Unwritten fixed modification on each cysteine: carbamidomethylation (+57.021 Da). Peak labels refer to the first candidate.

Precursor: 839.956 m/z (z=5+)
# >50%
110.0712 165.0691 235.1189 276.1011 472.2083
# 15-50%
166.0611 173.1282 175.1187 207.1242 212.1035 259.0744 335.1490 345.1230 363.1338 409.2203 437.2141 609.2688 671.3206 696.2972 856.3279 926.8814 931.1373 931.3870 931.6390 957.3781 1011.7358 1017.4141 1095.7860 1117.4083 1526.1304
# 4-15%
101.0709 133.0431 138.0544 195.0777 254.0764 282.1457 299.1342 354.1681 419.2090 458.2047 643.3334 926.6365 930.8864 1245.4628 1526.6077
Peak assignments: Imm-Q 101.0709 | Imm-H 110.0712 | Imm-C(cam) 133.0431 | y1 175.1187 | int(HP-CO) 207.1242 | b2-CH4SO 212.1035 | int(HP) 235.1189 | b2-NH3 259.0744 | b2 276.1011 | b3-CH4SO 299.1342 | y2 335.1490 | b3-H2O 345.1230 | b3 363.1338 | int(PTTH) 437.2141 | b4-H2O 458.2047 | y3 472.2083 | y4 609.2688 | int(PTTHPH) 671.3206 | y5 696.2972 | y6 856.3279 | y7 957.3781 | y25³⁺ 1017.4141 | y8 1117.4083 | y9 1245.4628
Plausible peptides:
  M[+15.9949]QSLPTTHPHPHSSSRPQSHTSNQCNQCTCSHHCR [strong]
PTMs: oxidation on M1
Elemental formula: C164H255N63O58S5
Monoisotopic mass: 4194.7544 Da
Matched intensity: 64%
Bond coverage: 12 of 34
From protein: Nuclear transition protein 2 (Tnp2, P11378)
Location: 5-39
Measured neutral mass: 4194.744 Da

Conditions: The sample derives from Mus musculus. Conditions of this sample: material: testis. The proteins were cleaved with trypsin. For these measurements the instrument was LTQ Orbitrap Velos.